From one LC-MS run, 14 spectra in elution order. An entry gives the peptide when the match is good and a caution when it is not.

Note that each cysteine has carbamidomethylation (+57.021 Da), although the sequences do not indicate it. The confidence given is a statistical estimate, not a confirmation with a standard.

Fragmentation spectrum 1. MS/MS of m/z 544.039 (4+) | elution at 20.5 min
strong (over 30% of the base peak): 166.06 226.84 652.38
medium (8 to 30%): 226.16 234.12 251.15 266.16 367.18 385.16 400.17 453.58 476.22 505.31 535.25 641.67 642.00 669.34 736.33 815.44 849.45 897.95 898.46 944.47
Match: IHKPKVCTQHEYFTTRK
Confidence: fairly high, 90%
Could also be: none close
Modified residues: only the fixed ones
Formula: C97H153N29O26S
Backbone bonds with an ion: 6 of 16
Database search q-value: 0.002
Precursor neutral mass: 2172.127 Da
Ions assigned: 251.15 = b2; 453.58 = b11^3+; 505.31 = y4; 641.67 = y15^3+; 642.00 = y15^3+ isotope; 652.38 = y5; 815.44 = y6; 897.95 = y14^2+; 898.46 = y14^2+ isotope; 944.47 = y7

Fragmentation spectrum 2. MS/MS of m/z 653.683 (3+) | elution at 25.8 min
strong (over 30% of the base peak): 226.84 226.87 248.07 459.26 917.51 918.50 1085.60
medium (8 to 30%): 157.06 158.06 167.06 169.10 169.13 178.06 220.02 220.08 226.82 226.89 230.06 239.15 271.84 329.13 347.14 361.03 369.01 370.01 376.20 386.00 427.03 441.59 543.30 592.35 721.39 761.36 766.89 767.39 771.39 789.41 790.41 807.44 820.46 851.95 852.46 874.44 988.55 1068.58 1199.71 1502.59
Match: CSVTNKALPAPVERTTSK
Confidence: high, 99%
Could also be: none close
Modified residues: only the fixed ones
Formula: C82H143N25O28S
Backbone bonds with an ion: 9 of 17
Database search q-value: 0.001
Precursor neutral mass: 1958.027 Da
Ions assigned: 169.10 = int PA; 220.08 = a2; 230.06 = b2-18; 248.07 = b2; 329.13 = b3-18; 347.14 = b3; 459.26 = y8^2+; 543.30 = y10^2+; 592.35 = y5; 721.39 = y6; 761.36 = b7; 820.46 = y7; 917.51 = y8; 988.55 = y9; 1085.60 = y10

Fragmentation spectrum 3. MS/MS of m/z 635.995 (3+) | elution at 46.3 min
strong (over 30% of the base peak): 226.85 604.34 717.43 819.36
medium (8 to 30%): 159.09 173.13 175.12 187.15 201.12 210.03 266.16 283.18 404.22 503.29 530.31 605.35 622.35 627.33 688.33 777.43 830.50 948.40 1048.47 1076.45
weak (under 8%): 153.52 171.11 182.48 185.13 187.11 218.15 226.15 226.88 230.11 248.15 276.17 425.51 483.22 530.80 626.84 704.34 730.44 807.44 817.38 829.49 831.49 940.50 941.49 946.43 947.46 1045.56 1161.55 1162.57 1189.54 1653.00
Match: MSTREVDEQLLTVQTR
Confidence: high, 99%
Could also be: none close
Modified residues: none
Formula: C78H136N24O29S
Backbone bonds with an ion: 10 of 15
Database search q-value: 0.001
Precursor neutral mass: 1904.963 Da
Ions assigned: 175.12 = y1; 276.17 = y2; 404.22 = y3; 503.29 = y4; 604.34 = y5; 704.34 = b6; 717.43 = y6; 819.36 = b7; 830.50 = y7; 948.40 = b8; 1048.47 = a9; 1076.45 = b9; 1161.55 = a10; 1189.54 = b10

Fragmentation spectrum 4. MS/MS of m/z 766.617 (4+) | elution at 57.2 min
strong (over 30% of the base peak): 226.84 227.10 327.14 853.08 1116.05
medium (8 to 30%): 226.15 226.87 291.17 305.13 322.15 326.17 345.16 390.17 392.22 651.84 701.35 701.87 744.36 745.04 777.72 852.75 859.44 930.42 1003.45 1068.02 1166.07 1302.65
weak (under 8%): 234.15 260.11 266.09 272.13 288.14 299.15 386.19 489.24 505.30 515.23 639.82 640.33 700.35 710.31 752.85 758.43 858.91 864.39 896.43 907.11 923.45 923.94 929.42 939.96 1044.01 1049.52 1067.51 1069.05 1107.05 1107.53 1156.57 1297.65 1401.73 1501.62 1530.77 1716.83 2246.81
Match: GTWYPEVPKCEWEVPRGCQQALTGSK
Confidence: high, 99%
Could also be: none close
Modified residues: only the fixed ones
Formula: C135H203N37O41S2
Backbone bonds with an ion: 15 of 25
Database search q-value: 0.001
Precursor neutral mass: 3062.439 Da
Ions assigned: 226.15 = int PK; 227.10 = int PE; 234.15 = y2; 288.14 = int TW; 291.17 = y3; 326.17 = int PEV; 327.14 = b3-18; 345.16 = b3; 386.19 = int PKC; 390.17 = int YPE; 392.22 = y4; 489.24 = int YPEV; 505.30 = y5; 515.23 = int PKCE; 651.84 = y12^2+; 701.35 = y13^2+; 744.36 = y19^3+; 852.75 = y22^3+; 853.08 = y22^3+ isotope; 858.91 = y15^2+; 907.11 = y23^3+; 923.45 = y16^2+; 930.42 = b8; 1003.45 = y17^2+; 1049.52 = y10; 1067.51 = y18^2+; 1068.02 = y18^2+ isotope; 1107.05 = y19-18^2+; 1107.53 = y19-17^2+; 1116.05 = y19^2+; 1156.57 = y20-18^2+; 1302.65 = y12; 1401.73 = y13; 1530.77 = y14; 1716.83 = y15

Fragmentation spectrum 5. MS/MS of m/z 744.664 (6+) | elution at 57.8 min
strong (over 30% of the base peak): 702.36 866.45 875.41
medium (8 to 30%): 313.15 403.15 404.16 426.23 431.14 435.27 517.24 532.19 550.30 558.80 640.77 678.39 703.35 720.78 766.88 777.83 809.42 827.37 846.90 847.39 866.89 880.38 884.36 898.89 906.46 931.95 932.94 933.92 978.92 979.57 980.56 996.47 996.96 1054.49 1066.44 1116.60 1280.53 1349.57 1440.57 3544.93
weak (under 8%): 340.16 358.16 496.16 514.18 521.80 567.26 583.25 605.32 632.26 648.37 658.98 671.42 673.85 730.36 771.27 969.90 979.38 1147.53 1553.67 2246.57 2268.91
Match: SGVCIPNQHKCDGEVDCITGEDEIGCEGTEHLGMKDFLR
Confidence: fairly high, 90%
Could also be: none close
Modified residues: only the fixed ones
Formula: C182H288N54O67S5
Backbone bonds with an ion: 16 of 38
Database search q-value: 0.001
Precursor neutral mass: 4461.940 Da
Ions assigned: 340.16 = int PNQ; 358.16 = int DEI; 403.15 = int TGED; 404.16 = b4; 431.14 = int GEDE; 435.27 = y3; 517.24 = b5; 550.30 = y4; 558.80 = y9^2+; 605.32 = int PNQHK; 673.85 = y11^2+; 678.39 = y5; 702.36 = y12^2+; 766.88 = y13^2+; 809.42 = y6; 846.90 = y14^2+; 866.45 = y7; 866.89 = y15-17^2+; 875.41 = y15^2+; 898.89 = b16^2+; 931.95 = y16^2+; 969.90 = b17-18^2+; 996.47 = y17^2+; 1116.60 = y9

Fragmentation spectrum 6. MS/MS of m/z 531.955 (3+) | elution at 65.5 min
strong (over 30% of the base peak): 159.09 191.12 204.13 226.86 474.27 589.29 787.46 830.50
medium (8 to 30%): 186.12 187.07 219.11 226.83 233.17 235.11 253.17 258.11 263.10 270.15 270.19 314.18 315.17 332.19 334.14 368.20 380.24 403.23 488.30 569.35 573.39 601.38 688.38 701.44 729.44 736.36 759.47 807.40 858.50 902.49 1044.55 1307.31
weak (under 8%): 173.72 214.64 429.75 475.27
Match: AFIRLWAFDAAQGK
Confidence: high, 99%
Could also be: none close
Modified residues: none
Formula: C76H112N20O18
Backbone bonds with an ion: 10 of 13
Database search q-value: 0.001
Precursor neutral mass: 1592.843 Da
Ions assigned: 159.09 = Imm-W; 186.12 = y2-18; 187.07 = int DA; 191.12 = a2; 204.13 = y2; 219.11 = b2; 235.11 = int FD-28; 258.11 = int DAA; 263.10 = int FD; 270.19 = int IR; 314.18 = b3-18; 315.17 = y3-17; 332.19 = b3; 334.14 = int AFD; 403.23 = y4; 429.75 = b7^2+; 474.27 = y5; 488.30 = b4; 569.35 = int IRLW; 573.39 = a5; 589.29 = y6; 601.38 = b5; 688.38 = y12^2+; 736.36 = y7; 759.47 = a6; 787.46 = b6; 807.40 = y8; 830.50 = a7; 858.50 = b7

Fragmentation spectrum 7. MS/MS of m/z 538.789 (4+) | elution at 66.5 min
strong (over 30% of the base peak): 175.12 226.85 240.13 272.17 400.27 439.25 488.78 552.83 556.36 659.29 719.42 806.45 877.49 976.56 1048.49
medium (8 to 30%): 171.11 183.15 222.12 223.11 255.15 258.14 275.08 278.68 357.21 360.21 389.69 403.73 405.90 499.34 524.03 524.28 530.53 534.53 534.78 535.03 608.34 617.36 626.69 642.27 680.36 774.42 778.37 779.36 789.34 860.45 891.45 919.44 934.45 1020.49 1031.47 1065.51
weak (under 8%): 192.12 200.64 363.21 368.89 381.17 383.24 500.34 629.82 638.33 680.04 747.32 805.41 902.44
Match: NCLRDFIEKVASYGVKPR
Confidence: high, 99%
Could also be: none close
Modified residues: only the fixed ones
Formula: C95H154N28O27S
Backbone bonds with an ion: 14 of 17
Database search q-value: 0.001
Precursor neutral mass: 2151.127 Da
Ions assigned: 171.11 = int VA; 175.12 = y1; 192.12 = y3-17^2+; 200.64 = y3^2+; 240.13 = int EK-18; 255.15 = y2-17; 258.14 = int EK; 272.17 = y2; 275.08 = b2; 278.68 = y5^2+; 357.21 = int EKV; 360.21 = y6^2+; 368.89 = y10^3+; 383.24 = y3-17; 400.27 = y3; 403.73 = y7^2+; 439.25 = y8^2+; 488.78 = y9^2+; 499.34 = y4; 534.53 = precursor-17^4+; 534.78 = precursor-17^4+ isotope; 535.03 = precursor-17^4+ 2nd isotope; 552.83 = y10^2+; 556.36 = y5; 608.34 = y11-18^2+; 617.36 = y11^2+; 626.69 = y16^3+; 629.82 = b10-17^2+; 638.33 = b10^2+; 642.27 = b5-17; 659.29 = b5; 680.04 = y17^3+; 719.42 = y6; 789.34 = b6-17; 806.45 = y7; 860.45 = y8-17; 877.49 = y8; 891.45 = a7; 919.44 = b7; 976.56 = y9; 1020.49 = a8; 1031.47 = b8-17; 1048.49 = b8

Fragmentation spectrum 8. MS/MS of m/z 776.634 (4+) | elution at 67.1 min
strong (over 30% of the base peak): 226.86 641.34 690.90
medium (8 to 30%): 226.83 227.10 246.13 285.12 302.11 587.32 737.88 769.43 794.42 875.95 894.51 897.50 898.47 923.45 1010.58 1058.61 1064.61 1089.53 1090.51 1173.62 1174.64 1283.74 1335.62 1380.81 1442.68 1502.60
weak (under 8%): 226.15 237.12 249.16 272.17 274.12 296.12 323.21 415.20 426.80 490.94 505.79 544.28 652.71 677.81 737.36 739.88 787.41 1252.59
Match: SSQSLLRSDDYTYLDWYLQKPGQSPR
Confidence: fairly high, 90%
Could also be: none close
Modified residues: none
Formula: C138H207N37O45
Backbone bonds with an ion: 12 of 25
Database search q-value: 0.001
Precursor neutral mass: 3102.507 Da
Ions assigned: 226.15 = int KP; 272.17 = y2; 274.12 = int DW-28; 285.12 = b3-18; 302.11 = int DW; 415.20 = int LDW; 505.79 = y9^2+; 544.28 = y5; 587.32 = y10^2+; 641.34 = y6; 737.88 = y12^2+; 769.43 = y7; 794.42 = y13^2+; 875.95 = y14^2+; 897.50 = y8; 1010.58 = y9; 1089.53 = b10; 1173.62 = y10; 1252.59 = b11; 1335.62 = b12-18

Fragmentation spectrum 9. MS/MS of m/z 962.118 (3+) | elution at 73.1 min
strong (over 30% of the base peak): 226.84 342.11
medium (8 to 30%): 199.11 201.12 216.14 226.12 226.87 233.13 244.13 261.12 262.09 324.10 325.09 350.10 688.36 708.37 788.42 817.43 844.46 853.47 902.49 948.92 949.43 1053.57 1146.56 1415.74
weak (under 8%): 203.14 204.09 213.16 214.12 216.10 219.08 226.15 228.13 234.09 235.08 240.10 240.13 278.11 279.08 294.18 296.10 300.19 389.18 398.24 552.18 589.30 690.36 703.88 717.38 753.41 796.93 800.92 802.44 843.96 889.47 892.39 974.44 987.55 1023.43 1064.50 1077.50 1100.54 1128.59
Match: TVDKSTGKPTLYNVSLVMSDM[Oxidation]ASTCY
Confidence: very low, 30%
Could also be: TVDKSTGKPTLYNVSLVM[Oxidation]SDMASTCY (very low, 30%)
Precursor neutral mass: 2883.332 Da
Ions assigned (first sequence): 201.12 = b2; 324.10 = y2-18; 342.11 = y2; 817.43 = b8; 843.96 = b16-18^2+; 844.46 = b16-17^2+; 902.49 = b17^2+

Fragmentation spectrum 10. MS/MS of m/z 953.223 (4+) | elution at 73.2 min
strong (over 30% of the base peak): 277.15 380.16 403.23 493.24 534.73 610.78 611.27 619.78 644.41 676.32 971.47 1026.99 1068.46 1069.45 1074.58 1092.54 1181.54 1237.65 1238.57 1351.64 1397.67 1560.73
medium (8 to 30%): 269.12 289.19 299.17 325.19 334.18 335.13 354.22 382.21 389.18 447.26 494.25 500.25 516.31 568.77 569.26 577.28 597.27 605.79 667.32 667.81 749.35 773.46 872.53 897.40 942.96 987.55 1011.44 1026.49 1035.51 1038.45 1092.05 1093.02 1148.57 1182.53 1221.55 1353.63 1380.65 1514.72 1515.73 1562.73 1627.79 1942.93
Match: SLGPHSCSANGLGLYLIQGPNLYCYSDVEKLNAAK
Confidence: high, 99%
Could also be: none close
Modified residues: only the fixed ones
Formula: C167H261N45O53S2
Backbone bonds with an ion: 22 of 34
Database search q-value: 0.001
Precursor neutral mass: 3808.863 Da
Ions assigned: 269.12 = int GPN; 277.15 = int LY; 289.19 = y3; 299.17 = int IQG; 325.19 = int PNL; 334.18 = int GLY; 382.21 = int GPNL; 403.23 = y4; 447.26 = int LGLY; 516.31 = y5; 534.73 = b11^2+; 610.78 = b13-18^2+; 611.27 = b13-17^2+; 619.78 = b13^2+; 644.41 = y6; 667.32 = b14-18^2+; 667.81 = b14-17^2+; 676.32 = b14^2+; 749.35 = b15-17^2+; 773.46 = y7; 872.53 = y8; 897.40 = b9; 942.96 = y16^2+; 971.47 = y17^2+; 987.55 = y9; 1011.44 = b10; 1026.49 = y18-18^2+; 1026.99 = y18-17^2+; 1035.51 = y18^2+; 1068.46 = b11; 1074.58 = y10; 1092.05 = y19^2+; 1092.54 = y19^2+ isotope; 1148.57 = y20^2+; 1181.54 = b12; 1221.55 = b13-17; 1237.65 = y11; 1238.57 = b13; 1351.64 = b14; 1380.65 = y12-17; 1397.67 = y12; 1514.72 = b15; 1560.73 = y13; 1627.79 = b16

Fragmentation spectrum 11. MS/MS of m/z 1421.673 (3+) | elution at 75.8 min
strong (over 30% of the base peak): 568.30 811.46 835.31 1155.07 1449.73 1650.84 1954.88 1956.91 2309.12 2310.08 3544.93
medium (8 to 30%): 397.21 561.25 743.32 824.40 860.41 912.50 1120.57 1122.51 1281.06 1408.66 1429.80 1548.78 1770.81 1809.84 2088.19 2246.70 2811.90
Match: IAKTYEATLEKCCAEADPPACYATVFDQFTPLVEEPK
Confidence: low, 60%
Could also be: none close
Precursor neutral mass: 4261.997 Da
Ions assigned: 568.30 = int PLVEE; 811.46 = y7; 912.50 = y8; 1120.57 = b10; 1155.07 = y20^2+; 1449.73 = y12; 1548.78 = y13; 1770.81 = y31-17^2+; 1954.88 = b17; 2309.12 = y20

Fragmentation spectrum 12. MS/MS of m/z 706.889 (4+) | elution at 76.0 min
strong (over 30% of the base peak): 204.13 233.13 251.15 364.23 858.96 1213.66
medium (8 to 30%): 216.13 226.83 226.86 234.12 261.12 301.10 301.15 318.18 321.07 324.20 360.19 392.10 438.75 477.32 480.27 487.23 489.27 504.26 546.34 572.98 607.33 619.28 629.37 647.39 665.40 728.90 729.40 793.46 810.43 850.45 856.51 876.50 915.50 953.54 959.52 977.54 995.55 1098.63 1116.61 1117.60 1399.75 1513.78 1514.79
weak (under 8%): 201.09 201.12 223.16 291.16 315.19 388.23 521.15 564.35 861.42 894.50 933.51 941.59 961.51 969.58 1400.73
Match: IHLISTQTTIPYVLRVQLEDWNGK
Confidence: high, 99%
Could also be: none close
Modified residues: none
Formula: C129H206N34O37
Backbone bonds with an ion: 16 of 23
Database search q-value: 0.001
Precursor neutral mass: 2823.527 Da
Ions assigned: 201.12 = int IS; 204.13 = y2; 223.16 = a2; 233.13 = int PY-28; 251.15 = b2; 261.12 = int PY; 301.15 = y3-17; 318.18 = y3; 324.20 = b6-18^2+; 360.19 = int PYV; 364.23 = b3; 388.23 = b7-18^2+; 438.75 = b8-18^2+; 477.32 = b4; 487.23 = y4-17; 489.27 = b9-18^2+; 504.26 = y4; 546.34 = b5-18; 564.35 = b5; 572.98 = y14^3+; 619.28 = y5; 629.37 = int PYVLR; 647.39 = b6-18; 665.40 = b6; 728.90 = y12^2+; 729.40 = y12^2+ isotope; 793.46 = b7; 810.43 = y13^2+; 850.45 = y14-17^2+; 858.96 = y14^2+; 861.42 = y7; 876.50 = b8-18; 894.50 = b8; 915.50 = y15^2+; 977.54 = b9-18; 995.55 = b9

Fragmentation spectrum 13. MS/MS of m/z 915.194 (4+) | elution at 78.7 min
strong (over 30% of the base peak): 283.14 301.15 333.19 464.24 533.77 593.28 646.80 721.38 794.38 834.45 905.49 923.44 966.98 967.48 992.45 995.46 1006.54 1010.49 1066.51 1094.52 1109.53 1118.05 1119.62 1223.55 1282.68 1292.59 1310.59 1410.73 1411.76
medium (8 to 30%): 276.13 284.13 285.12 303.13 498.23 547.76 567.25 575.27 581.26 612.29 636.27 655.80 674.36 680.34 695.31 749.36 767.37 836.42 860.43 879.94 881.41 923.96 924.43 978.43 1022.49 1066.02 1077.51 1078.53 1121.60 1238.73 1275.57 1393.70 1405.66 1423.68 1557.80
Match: NSVNELSHNVESISQSSSSNFQYITALKEMWK
Confidence: high, 98%
Could also be: none close
Modified residues: none
Formula: C158H245N43O55S
Backbone bonds with an ion: 22 of 31
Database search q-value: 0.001
Precursor neutral mass: 3656.747 Da
Ions assigned: 276.13 = int FQ; 283.14 = b3-18; 284.13 = b3-17; 285.12 = int SQS-18; 301.15 = b3; 303.13 = int SQS; 333.19 = y2; 464.24 = y3; 498.23 = b9^2+; 547.76 = b10^2+; 575.27 = y4-18; 593.28 = y4; 612.29 = b11^2+; 646.80 = b12-18^2+; 655.80 = b12^2+; 721.38 = y5; 834.45 = y6; 836.42 = y13^2+; 879.94 = y14^2+; 881.41 = b8; 905.49 = y7; 966.98 = y16^2+; 967.48 = y16^2+ isotope; 978.43 = b9-17; 995.46 = b9; 1006.54 = y8; 1010.49 = y17^2+; 1022.49 = b28^3+; 1066.02 = y18-17^2+; 1077.51 = b10-17; 1094.52 = b10; 1109.53 = y19-17^2+; 1118.05 = y19^2+; 1119.62 = y9; 1223.55 = b11; 1282.68 = y10; 1292.59 = b12-18; 1310.59 = b12; 1393.70 = y11-17; 1405.66 = b13-18; 1410.73 = y11; 1423.68 = b13; 1557.80 = y12

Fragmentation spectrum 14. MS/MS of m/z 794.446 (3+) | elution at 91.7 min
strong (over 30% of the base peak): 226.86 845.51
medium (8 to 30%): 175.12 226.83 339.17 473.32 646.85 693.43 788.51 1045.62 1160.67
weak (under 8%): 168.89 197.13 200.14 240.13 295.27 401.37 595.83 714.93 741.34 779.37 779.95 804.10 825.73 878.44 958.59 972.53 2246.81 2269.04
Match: [Gln->pyro-Glu]-QLNLKLLDNWDSLGTTLGKLR
Confidence: fairly high, 90%
Could also be: none close
Modified residues: cyclisation to pyroglutamate on the N-terminus
Formula: C107H177N29O32
Backbone bonds with an ion: 9 of 20
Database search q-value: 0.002
Precursor neutral mass: 2380.316 Da
Ions assigned: 175.12 = y1; 197.13 = a2; 200.14 = y3-17^2+; 339.17 = b3; 473.32 = y4; 693.43 = b6; 788.51 = y7; 845.51 = y8; 958.59 = y9; 1045.62 = y10; 1160.67 = y11

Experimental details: Organism: Equus caballus. The study examines systemic proteome changes in early equine pregnancy by comparing blood plasma from pregnant and non-pregnant Thoroughbred mares at day 14 after ovulation. Plasma results were aligned with proteomes of uterine fluid (histotroph) and conceptus yolk sac fluid from 14-day pregnant mares. Plasma lysed in Na2CO3 with inhibitors, sonicated, urea/thiourea denatured, reduced (DTT), alkylated (iodoacetamide), Lys-C/trypsin digested, lipids precipitated with formic acid, desalted; processed in batches of 12; LC-MS/MS on Orbitrap (Exactive Plus / Exploris 480). Conditions of this sample: health: non-pregnant; time: day 14 post-ovulation. Proteolysis: trypsin. The fragmentation method was HCD.